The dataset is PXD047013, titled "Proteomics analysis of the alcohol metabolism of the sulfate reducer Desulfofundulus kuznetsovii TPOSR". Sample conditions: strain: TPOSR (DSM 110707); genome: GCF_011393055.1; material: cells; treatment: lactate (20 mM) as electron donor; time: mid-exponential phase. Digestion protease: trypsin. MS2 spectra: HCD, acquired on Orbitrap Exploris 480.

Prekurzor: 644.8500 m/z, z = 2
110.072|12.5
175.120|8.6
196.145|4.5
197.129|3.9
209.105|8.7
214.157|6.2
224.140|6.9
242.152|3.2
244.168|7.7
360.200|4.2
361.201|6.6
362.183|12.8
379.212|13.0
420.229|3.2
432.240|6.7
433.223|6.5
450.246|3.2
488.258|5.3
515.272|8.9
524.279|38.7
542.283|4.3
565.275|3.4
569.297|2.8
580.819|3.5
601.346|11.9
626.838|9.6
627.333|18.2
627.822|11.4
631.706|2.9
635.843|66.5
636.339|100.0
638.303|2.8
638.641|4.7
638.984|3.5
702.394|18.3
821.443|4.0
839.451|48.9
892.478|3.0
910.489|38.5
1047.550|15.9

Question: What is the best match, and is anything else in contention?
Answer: {"QLHAHTLQANR": 0.99}

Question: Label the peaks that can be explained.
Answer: 110.072 [H immonium]; 175.120 [y(1)]; 209.105 [int. HA]; 214.157 [a(2)]; 224.140 [b(2)-H2O]; 242.152 [b(2)]; 360.200 [y(3)]; 361.201 [b(3)-H2O]; 362.183 [b(3)-NH3]; 379.212 [b(3)]; 420.229 [y(7)²⁺]; 432.240 [b(4)-H2O]; 433.223 [b(4)-NH3]; 450.246 [b(4)]; 488.258 [y(4)]; 515.272 [y(9)-H2O²⁺]; 524.279 [y(9)²⁺]; 569.297 [b(5)-H2O]; 580.819 [y(10)²⁺]; 601.346 [y(5)]; 635.843 [prec-H2O²⁺]; 636.339 [prec-NH3²⁺]; 702.394 [y(6)]; 821.443 [y(7)-H2O]; 839.451 [y(7)]; 892.478 [y(8)-H2O]; 910.489 [y(8)]; 1047.550 [y(9)]